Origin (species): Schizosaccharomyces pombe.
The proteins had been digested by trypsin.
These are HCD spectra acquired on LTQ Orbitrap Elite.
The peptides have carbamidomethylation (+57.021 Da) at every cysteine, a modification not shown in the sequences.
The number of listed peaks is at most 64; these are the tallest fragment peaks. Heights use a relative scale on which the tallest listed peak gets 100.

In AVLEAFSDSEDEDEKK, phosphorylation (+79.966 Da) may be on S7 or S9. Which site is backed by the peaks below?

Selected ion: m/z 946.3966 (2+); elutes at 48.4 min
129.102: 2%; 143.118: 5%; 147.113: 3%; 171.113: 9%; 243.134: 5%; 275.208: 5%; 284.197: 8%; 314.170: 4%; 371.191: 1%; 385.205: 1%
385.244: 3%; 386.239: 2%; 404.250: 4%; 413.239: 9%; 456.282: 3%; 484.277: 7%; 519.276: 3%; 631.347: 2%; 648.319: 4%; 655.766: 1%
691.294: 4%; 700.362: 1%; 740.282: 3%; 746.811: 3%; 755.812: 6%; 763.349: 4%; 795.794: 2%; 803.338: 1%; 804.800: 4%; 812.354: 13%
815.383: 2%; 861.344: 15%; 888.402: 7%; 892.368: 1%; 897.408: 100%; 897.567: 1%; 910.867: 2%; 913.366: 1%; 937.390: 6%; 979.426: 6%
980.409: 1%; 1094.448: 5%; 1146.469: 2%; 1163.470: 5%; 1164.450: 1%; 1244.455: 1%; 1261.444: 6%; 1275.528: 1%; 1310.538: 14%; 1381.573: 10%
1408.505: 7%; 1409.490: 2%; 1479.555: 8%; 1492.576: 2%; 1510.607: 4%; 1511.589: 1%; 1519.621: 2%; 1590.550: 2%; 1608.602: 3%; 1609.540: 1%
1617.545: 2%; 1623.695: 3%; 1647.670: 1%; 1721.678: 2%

The site is S7: AVLEAFS[+79.9663]DSEDEDEKK. What is seen for b8 at 913.366, y8 at 979.426 and y9 at 1094.448 fits S7 and does not fit S9.

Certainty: 99%
Explained peaks:
129.102	y1-H2O
143.118	a2
147.113	y1
171.113	b2
243.134	internal LE
275.208	y2
284.197	b3
314.170	internal LEA
385.244	a4
386.239	y3-H2O
404.250	y3
413.239	b4
456.282	a5
484.277	b5
519.276	y4
631.347	b6
648.319	y5
655.766	y11-H3PO4 2+
691.294	y12-H3PO4 2+
700.362	b7-H3PO4
740.282	y12 2+
755.812	y13-H3PO4 2+
763.349	y6
795.794	y13-H2O 2+
804.800	y13 2+
812.354	y14-H3PO4 2+
815.383	b8-H3PO4
861.344	y14 2+
897.408	prec-H3PO4 2+
910.867	y15 2+
913.366	b8
937.390	prec-H2O 2+
979.426	y8
1094.448	y9
1163.470	y10-H3PO4
1261.444	y10
1275.528	b12-H3PO4
1310.538	y11-H3PO4
1381.573	y12-H3PO4
1408.505	y11
1479.555	y12
1510.607	y13-H3PO4
1519.621	b14-H3PO4
1608.602	y13
1623.695	y14-H3PO4
1721.678	y14